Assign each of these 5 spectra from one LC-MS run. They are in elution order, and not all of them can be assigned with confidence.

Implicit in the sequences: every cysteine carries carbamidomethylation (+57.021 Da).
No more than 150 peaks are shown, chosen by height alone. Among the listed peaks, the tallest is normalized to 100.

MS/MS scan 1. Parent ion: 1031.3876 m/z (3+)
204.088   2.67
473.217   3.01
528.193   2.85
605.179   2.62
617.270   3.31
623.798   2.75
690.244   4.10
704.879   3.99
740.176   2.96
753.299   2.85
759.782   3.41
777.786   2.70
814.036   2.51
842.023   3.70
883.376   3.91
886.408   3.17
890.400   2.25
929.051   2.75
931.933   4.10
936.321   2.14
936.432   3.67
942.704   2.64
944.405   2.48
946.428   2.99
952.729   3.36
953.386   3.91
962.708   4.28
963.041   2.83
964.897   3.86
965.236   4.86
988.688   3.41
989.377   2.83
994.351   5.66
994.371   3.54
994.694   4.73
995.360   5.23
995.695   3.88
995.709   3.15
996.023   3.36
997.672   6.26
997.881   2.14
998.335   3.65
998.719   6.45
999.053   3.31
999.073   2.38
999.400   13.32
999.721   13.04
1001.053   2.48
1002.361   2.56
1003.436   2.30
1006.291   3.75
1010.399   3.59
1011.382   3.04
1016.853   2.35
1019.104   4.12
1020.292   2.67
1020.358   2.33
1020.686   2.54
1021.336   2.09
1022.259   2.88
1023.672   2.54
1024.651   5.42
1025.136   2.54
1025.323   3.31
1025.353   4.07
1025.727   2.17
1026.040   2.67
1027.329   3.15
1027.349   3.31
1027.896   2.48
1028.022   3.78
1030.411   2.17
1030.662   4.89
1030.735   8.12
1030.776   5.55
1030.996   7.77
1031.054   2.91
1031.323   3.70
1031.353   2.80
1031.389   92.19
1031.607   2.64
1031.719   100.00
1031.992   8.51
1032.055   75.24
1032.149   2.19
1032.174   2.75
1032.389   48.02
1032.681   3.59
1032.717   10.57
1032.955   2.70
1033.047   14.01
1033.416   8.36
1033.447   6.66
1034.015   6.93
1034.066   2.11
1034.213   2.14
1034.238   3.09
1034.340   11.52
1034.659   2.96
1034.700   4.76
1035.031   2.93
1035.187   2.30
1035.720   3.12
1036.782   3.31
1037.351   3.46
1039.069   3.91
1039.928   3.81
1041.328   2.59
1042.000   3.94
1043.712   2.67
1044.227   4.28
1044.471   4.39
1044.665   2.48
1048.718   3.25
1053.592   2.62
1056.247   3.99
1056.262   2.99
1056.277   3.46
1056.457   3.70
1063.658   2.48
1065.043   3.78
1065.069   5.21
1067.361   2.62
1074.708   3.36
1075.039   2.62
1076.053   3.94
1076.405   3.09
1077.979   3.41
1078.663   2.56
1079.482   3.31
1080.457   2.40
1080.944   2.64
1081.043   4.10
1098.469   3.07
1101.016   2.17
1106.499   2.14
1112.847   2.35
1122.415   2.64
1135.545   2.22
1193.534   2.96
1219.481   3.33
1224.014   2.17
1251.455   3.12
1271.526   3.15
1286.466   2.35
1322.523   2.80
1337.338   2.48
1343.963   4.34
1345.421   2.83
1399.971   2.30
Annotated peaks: 1002.361 y8; 1044.471 b8; 1098.469 b9-NH3
Peptide: DRTCEERPAEDGSDEEDPDSM[Oxidation]EAPT[Phospho]R as its M+2 isotope (15%); or DRTCEERPAEDGS[Phospho]DEEDPDSM[Oxidation]EAPTR as its M+2 isotope (10%); or DRT[Phospho]CEERPAEDGSDEEDPDSM[Oxidation]EAPTR as its M+2 isotope (5%); or DRTCEERPAEDGSDEEDPDS[Phospho]M[Oxidation]EAPTR as its M+2 isotope (5%)

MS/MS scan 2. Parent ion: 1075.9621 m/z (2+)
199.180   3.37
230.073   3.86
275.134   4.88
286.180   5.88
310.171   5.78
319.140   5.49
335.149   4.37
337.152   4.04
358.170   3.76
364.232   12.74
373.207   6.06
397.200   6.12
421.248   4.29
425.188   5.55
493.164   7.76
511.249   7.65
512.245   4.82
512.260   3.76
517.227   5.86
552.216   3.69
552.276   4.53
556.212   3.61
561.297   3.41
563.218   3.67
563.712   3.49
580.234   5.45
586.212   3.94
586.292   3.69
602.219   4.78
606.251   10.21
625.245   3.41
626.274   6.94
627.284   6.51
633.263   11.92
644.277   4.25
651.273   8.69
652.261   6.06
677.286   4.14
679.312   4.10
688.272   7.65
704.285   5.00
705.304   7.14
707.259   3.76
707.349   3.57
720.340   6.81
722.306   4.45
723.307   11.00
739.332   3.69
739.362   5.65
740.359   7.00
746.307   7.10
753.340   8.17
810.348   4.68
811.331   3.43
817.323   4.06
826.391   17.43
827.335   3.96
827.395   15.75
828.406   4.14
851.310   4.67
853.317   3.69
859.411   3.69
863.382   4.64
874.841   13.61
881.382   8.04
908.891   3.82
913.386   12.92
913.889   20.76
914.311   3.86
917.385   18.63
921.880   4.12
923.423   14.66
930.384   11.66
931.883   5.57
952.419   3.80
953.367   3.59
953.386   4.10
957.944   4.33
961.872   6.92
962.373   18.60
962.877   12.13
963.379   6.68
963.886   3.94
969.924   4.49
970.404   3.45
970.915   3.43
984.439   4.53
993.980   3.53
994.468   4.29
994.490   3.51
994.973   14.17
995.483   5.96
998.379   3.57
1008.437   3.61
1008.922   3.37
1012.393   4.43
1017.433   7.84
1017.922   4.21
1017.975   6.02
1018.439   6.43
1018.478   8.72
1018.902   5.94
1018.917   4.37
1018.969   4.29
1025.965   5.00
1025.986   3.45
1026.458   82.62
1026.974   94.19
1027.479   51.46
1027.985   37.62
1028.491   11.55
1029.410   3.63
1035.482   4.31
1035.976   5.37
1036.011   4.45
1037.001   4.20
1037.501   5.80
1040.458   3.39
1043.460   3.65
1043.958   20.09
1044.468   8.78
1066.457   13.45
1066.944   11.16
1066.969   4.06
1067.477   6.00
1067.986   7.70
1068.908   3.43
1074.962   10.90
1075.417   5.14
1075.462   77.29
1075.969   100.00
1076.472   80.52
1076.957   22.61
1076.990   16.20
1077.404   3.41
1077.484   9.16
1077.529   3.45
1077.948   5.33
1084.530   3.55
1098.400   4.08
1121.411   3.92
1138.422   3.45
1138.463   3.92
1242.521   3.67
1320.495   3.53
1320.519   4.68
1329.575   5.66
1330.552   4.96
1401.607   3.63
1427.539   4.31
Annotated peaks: 199.180 a2; 310.171 y2; 364.232 b3; 397.200 y3; 421.248 b4; 511.249 y4; 626.274 y5; 704.285 y12-H2O²⁺; 739.362 y6; 740.359 y6 M+1; 826.391 y7; 827.395 y7 M+1; 828.406 y7 M+2; 953.367 y17-NH3²⁺; 961.872 y17²⁺; 962.373 y17²⁺ M+1; 962.877 y17²⁺ M+2; 963.379 y17²⁺ M+3; 1025.965 precursor-H3PO4²⁺; 1026.458 precursor-H3PO4²⁺ M+1; 1066.457 precursor-NH3²⁺; 1074.962 precursor²⁺; 1075.462 precursor²⁺ M+1; 1075.969 precursor²⁺ M+2; 1076.472 precursor²⁺ M+3
Peptide: IIHGSESM[Oxidation]DS[Phospho]GISLDNSYK as its M+2 isotope (35%); or IIHGS[Phospho]ESM[Oxidation]DSGISLDNSYK as its M+2 isotope (35%); or IIHGSES[Phospho]M[Oxidation]DSGISLDNSYK as its M+2 isotope (20%)

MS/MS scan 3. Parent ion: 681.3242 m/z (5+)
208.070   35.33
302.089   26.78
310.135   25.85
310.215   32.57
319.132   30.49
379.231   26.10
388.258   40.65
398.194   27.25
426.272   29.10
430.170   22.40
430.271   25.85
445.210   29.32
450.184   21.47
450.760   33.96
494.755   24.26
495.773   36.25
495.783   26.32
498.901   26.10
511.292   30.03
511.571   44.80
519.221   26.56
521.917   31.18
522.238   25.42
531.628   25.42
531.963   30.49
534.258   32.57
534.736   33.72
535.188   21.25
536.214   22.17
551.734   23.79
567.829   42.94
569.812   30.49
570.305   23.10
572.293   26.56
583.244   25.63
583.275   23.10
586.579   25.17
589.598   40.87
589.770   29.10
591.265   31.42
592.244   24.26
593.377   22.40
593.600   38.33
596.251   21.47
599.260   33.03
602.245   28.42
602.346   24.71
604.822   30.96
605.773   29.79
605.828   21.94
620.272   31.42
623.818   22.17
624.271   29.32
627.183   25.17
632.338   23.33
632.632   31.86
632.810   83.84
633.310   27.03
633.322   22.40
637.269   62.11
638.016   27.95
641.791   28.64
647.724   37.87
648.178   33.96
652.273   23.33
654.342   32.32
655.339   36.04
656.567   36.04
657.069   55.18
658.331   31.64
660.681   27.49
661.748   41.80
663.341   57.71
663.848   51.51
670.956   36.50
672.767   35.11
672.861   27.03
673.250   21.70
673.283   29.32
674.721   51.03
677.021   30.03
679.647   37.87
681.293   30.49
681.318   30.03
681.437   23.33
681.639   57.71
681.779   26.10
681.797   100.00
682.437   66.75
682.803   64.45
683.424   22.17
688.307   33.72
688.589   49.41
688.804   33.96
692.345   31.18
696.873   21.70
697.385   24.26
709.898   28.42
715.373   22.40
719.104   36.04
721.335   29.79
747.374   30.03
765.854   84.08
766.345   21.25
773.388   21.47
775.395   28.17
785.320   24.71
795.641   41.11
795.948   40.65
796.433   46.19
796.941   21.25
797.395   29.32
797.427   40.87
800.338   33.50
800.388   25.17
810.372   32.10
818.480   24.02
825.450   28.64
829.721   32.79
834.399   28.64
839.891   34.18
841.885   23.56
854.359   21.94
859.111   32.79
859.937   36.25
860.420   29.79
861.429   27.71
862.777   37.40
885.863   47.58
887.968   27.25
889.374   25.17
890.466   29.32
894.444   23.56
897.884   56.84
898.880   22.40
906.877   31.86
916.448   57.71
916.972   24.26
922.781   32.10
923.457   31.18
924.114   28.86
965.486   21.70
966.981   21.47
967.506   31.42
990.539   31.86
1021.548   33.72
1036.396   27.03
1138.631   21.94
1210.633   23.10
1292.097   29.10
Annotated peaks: no ion series assigned
Peptide: no peptide assigned

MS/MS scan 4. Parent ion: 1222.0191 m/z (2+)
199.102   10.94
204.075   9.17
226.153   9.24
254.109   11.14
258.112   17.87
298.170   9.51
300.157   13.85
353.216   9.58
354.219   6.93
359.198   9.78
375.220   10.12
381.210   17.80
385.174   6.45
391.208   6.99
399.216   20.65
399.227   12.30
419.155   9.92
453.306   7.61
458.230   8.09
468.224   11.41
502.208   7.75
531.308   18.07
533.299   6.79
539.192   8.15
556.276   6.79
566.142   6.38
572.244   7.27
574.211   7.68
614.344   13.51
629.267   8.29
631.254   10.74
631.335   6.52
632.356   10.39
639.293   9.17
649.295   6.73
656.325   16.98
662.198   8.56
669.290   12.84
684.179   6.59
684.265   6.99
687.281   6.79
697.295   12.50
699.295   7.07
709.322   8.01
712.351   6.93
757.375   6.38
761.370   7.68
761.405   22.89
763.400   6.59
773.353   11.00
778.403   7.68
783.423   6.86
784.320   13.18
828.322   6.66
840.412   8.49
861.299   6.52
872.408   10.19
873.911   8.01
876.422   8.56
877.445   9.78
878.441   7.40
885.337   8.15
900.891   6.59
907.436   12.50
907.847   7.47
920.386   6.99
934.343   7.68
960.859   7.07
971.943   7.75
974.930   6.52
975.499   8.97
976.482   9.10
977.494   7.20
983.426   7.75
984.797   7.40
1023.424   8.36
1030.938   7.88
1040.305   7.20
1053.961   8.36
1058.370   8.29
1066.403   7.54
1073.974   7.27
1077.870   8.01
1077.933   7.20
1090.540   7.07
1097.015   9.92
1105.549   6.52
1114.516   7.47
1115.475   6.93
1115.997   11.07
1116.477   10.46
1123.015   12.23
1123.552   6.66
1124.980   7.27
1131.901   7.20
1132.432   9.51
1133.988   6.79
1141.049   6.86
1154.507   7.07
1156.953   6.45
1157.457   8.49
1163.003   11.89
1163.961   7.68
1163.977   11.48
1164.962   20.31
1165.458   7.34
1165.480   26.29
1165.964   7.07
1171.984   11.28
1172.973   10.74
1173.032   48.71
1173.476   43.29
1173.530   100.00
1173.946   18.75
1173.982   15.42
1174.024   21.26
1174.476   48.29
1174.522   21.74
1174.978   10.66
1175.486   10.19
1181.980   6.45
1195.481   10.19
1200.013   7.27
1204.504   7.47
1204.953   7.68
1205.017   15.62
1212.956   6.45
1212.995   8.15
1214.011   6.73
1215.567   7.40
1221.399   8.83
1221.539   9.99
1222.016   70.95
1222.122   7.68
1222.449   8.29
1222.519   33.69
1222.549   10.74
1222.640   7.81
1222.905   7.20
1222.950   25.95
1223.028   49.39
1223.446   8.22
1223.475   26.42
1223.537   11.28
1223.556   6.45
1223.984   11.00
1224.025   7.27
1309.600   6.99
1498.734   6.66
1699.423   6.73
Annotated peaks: 300.157 b3; 375.220 y3; 381.210 b4-H2O; 399.227 b4; 531.308 y5; 614.344 y6-H2O; 632.356 y6; 639.293 b6-NH3; 656.325 b6; 761.405 y7; 876.422 y8; 885.337 y15-H2O²⁺; 934.343 b8-H2O; 975.499 y9; 983.426 b9-H3PO4; 1073.974 y19-H3PO4²⁺; 1163.003 y20-NH3²⁺; 1173.032 precursor-H3PO4²⁺; 1173.530 precursor-H3PO4²⁺ M+1; 1174.024 precursor-H3PO4²⁺ M+2; 1174.522 precursor-H3PO4²⁺ M+3; 1212.995 precursor-H2O²⁺; 1215.567 y11-H2O; 1222.016 precursor²⁺; 1222.519 precursor²⁺ M+1
Peptide: TPTVQEES[Phospho]EEEEVDETGVEVK (98%)

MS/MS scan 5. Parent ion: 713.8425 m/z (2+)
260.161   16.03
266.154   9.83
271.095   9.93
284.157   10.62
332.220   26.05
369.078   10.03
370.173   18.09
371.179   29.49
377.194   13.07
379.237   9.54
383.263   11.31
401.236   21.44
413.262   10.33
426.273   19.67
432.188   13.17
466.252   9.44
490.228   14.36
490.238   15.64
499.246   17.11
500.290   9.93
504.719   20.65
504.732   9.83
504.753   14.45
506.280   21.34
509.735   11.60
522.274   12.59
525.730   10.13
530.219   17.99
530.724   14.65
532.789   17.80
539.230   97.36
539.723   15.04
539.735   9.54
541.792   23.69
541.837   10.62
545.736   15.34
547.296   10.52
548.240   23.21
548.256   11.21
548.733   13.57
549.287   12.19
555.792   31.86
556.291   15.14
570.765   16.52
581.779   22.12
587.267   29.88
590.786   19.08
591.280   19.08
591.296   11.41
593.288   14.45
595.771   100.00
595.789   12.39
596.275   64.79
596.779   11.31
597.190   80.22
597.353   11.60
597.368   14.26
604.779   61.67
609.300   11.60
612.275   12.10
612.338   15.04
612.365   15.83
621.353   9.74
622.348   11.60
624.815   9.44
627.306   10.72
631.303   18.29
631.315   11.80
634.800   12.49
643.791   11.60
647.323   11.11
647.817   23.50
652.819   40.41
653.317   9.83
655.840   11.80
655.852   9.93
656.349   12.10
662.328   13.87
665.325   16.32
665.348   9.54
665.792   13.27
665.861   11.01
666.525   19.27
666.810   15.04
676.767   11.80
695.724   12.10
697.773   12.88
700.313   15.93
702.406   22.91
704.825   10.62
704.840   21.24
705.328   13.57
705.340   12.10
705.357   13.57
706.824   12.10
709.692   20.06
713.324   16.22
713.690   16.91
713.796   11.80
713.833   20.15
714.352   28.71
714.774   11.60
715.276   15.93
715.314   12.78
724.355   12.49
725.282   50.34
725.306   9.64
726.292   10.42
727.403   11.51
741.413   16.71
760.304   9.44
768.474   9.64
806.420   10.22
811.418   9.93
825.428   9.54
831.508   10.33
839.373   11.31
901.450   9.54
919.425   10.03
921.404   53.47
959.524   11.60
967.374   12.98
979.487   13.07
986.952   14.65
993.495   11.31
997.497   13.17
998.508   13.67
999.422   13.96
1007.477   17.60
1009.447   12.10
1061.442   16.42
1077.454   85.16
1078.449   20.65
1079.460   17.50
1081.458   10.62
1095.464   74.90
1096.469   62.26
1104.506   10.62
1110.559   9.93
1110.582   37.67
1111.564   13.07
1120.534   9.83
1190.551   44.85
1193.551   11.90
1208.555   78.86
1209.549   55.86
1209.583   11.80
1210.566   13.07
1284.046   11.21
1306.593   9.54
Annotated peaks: 332.220 y3; 369.078 b3; 370.173 b4-H3PO4; 401.236 y4-H2O; 499.246 b10-H3PO4²⁺; 504.719 b9²⁺; 506.280 y5; 539.230 b10-H2O²⁺; 539.723 b10-NH3²⁺; 539.735 b10-H2O²⁺ M+1; 548.240 b10²⁺; 555.792 b11-H3PO4²⁺; 556.291 b11-H3PO4²⁺ M+1; 595.771 b11-H2O²⁺; 596.275 b11-H2O²⁺ M+1; 596.779 b11-H2O²⁺ M+2; 597.190 b5; 604.779 b11²⁺; 612.338 b12-H3PO4²⁺; 627.306 b6-H3PO4; 652.819 b12-NH3²⁺; 653.317 b12-NH3²⁺ M+1; 702.406 y7; 704.840 precursor-H2O²⁺; 705.328 precursor-NH3²⁺; 705.340 precursor-H2O²⁺ M+1; 724.355 b7-H3PO4; 725.282 b6; 921.404 b8; 959.524 y9; 997.497 b10-H3PO4; 998.508 b10-H3PO4 M+1; 1077.454 b10-H2O; 1078.449 b10-H2O M+1; 1079.460 b10-H2O M+2; 1095.464 b10; 1096.469 b10 M+1; 1110.582 b11-H3PO4; 1190.551 b11-H2O; 1208.555 b11; 1209.549 b11 M+1
Peptide: S[Phospho]NSVEKPVSSILS (55%); or SNS[Phospho]VEKPVSSILS (45%)

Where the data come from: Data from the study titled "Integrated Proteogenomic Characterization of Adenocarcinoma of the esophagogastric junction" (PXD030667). Species sampled: Homo sapiens. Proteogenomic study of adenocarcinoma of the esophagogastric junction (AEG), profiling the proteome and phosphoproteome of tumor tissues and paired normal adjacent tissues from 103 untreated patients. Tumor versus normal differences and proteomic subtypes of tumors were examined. Digestion protease: trypsin. Data acquired on autoflex.